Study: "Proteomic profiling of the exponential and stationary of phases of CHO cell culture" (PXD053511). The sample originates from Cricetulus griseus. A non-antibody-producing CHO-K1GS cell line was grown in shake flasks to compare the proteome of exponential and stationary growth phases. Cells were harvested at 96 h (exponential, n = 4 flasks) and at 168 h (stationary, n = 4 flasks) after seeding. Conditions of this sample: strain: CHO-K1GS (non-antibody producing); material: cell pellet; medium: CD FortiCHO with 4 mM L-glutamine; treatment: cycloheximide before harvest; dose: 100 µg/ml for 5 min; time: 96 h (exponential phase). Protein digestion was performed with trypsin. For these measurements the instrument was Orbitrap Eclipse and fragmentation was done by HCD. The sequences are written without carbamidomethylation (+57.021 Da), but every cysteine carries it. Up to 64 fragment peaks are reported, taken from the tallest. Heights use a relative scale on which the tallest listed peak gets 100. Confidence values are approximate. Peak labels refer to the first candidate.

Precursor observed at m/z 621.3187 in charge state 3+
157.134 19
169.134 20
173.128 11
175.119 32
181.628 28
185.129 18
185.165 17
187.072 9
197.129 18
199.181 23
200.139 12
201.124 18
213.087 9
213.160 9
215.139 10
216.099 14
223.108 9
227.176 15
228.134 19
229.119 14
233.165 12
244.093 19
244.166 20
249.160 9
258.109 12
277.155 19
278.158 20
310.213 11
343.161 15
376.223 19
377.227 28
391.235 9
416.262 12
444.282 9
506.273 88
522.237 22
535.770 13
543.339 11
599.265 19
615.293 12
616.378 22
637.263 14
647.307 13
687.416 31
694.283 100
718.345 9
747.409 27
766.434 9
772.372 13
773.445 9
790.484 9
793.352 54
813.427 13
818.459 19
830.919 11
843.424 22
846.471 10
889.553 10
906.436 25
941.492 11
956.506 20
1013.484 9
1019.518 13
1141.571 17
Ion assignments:
522.237	y5
637.263	y6
694.283	y7
793.352	y8
906.436	y9
1019.518	y10
185.129	b2
647.307	b6
843.424	b8
956.506	b9
157.134	a2
310.213	int PVL
What it could be:
- ALEFGEPVLLVGDTGCGK (0.90)
PTMs: only the fixed ones
Elemental formula: C82H132N20O27S
Calculated monoisotopic mass: 1860.9292 Da
Error: +2.7 ppm
Matched intensity: 28%
Backbone bonds with an ion: 8 of 17
Order not fixed by the main ion series: A1-L2, E3-E6, P7-V8, T14-K18
Another precursor seems to contribute: NEVQSLNQEMASLLQR (3+), giving y1 175.119, b2 244.093, b3 343.161, y3 416.262, y5 616.378, y6 687.416, y7 818.459